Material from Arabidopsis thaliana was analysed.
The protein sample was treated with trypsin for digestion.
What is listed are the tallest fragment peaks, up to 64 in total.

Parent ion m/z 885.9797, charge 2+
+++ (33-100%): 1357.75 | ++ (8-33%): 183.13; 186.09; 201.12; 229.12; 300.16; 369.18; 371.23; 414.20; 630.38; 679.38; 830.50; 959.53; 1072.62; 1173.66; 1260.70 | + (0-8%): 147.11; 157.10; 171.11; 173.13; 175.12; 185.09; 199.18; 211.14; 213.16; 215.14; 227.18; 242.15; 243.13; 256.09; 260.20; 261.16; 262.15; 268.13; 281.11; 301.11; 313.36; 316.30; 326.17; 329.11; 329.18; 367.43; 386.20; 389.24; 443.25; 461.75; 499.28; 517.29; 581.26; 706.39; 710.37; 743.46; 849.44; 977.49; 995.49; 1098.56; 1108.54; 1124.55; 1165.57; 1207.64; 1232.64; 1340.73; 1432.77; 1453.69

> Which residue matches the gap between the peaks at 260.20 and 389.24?
Gap of 129.04 observed, consistent with residue mass 129.04 for glutamate (E).

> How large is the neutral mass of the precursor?
1769.945 Da, calculated as (m/z − 1.00728) × 2.

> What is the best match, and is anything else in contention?
LDANPSTLESILQELK 0.99

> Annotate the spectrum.
147.11 (y1), 260.20 (y2), 389.24 (y3), 517.29 (y4), 630.38 (y5), 743.46 (y6), 830.50 (y7), 959.53 (y8), 1072.62 (y9), 1173.66 (y10), 1260.70 (y11), 1357.75 (y12), 679.38 (y12++), 229.12 (b2), 300.16 (b3), 414.20 (b4), 371.23 (y3-H2O), 499.28 (y4-H2O), 1340.73 (y12-NH3), 581.26 (b6-NH3), 1124.55 (b11-NH3), 201.12 (a2), 386.20 (a4), 157.10 (int. PS-CO), 185.09 (int. PS), 186.09 (int. AN), 199.18 (int. IL-CO), 215.14 (int. TL), 227.18 (int. IL), 242.15 (int. LQ), 243.13 (int. LE), 301.11 (int. DAN)

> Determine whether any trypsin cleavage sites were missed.
None were missed.

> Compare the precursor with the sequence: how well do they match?
Against the calculated m/z of 885.9778, the error is +2.1 ppm.

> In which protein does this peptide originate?
Thioredoxin-like protein Clot (C24_LOCUS24302, A0A5S9YAC7), residues 6 to 21.

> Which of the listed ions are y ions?
y1, y2, y3, y4, y5, y6, y7, y8, y9, y10, y11 and y12.